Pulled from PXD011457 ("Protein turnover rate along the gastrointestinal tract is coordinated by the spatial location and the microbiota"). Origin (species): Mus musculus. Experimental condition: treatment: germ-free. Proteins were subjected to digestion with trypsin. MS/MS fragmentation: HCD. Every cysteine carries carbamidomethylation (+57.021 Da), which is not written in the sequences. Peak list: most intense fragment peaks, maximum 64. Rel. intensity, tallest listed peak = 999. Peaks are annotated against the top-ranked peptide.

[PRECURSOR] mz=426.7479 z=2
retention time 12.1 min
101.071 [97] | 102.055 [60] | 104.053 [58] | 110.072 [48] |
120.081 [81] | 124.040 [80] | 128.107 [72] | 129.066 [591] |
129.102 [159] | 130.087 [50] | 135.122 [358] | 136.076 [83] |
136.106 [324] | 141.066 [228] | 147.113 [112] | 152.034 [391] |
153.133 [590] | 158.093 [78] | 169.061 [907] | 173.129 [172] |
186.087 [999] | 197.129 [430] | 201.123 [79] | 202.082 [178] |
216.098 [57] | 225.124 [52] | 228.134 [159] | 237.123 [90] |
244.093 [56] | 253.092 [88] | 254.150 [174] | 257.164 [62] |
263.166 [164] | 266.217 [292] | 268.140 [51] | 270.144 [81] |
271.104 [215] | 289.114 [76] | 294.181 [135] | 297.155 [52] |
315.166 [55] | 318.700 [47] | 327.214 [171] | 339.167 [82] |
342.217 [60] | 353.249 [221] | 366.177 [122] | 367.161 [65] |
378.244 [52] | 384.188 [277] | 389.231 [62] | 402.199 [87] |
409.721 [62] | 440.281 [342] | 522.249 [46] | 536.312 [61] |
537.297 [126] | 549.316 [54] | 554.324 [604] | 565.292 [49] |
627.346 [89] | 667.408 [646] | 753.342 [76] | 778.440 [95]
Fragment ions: 101.071 = Q immonium, 135.122 = y1-H2O, 136.106 = y1-NH3, 153.133 = y1, 158.093 = a2, 169.061 = b2-NH3, 173.129 = int. SI-CO, 186.087 = b2, 201.123 = int. SI, 202.082 = int. NS, 228.134 = int. IN, 266.217 = y2, 271.104 = int. NSS-H2O, 289.114 = int. NSS, 297.155 = int. INS-H2O, 315.166 = int. INS, 353.249 = y3, 389.231 = y7-H2O²⁺, 402.199 = int. INSS, 440.281 = y4, 536.312 = y5-H2O, 537.297 = y5-NH3, 554.324 = y5, 667.408 = y6, 778.440 = y7-NH3
ID: GQINSSIK[Label:13C(6)]
Estimated probability: 0.99
Other possibilities: n/a
PTMs: a heavy SILAC label on K8
Molecular formula: C29[13C]6H63N11O13
Calculated monoisotopic mass: 851.4808 Da
Precursor mass error: +0.5 ppm
Share of listed intensity explained: 59%
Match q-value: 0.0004
Protein: Serpin B5 (Serpinb5, P70124)
Protein's organism: Mus musculus